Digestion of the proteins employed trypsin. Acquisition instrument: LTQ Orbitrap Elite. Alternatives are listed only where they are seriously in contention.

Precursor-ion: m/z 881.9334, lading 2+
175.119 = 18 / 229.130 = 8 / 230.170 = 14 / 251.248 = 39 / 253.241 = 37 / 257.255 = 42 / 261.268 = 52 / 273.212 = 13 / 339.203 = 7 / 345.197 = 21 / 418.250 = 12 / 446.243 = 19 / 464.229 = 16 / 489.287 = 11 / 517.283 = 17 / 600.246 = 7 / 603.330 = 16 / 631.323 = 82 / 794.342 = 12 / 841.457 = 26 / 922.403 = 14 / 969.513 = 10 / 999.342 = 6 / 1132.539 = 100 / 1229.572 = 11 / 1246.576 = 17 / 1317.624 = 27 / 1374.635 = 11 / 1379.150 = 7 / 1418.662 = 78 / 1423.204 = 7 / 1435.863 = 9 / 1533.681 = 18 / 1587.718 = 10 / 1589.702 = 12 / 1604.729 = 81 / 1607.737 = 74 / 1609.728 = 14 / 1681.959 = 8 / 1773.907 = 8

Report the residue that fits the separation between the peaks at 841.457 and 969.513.
That is a gap of 128.056, so it matches glutamine (Q) (residue mass 128.059).

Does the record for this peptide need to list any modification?
Yes, a TMT 6/10/11-plex tag on the N-terminus.

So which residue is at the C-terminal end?
R, arginine.

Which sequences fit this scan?
- (+229.16)-DTANPLQSNESMAR	0.99

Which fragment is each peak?
175.119	y1
229.130	y2-NH3
230.170	whole tag
339.203	int PLQ
345.197	b1
418.250	a2
446.243	b2
464.229	y4
489.287	a3
517.283	b3
603.330	a4
631.323	b4
794.342	y7
841.457	b6
922.403	y8
969.513	b7
1132.539	y10
1229.572	y11-NH3
1246.576	y11
1317.624	y12
1418.662	y13

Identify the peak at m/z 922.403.
You are looking at y8 at m/z 922.403, which corresponds to the last 8 residues (QSNESMAR), charge 1+.

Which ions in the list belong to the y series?
y1, y4, y7, y8, y10, y11, y12 and y13.

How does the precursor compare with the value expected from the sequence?
The calculated value is m/z 881.9332, and the resulting error is +0.2 ppm.

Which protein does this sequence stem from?
SH3 domain-containing protein (MGAL_10B073607, A0A8B6HA24), residues 195 to 208 (shared; other genes: 1).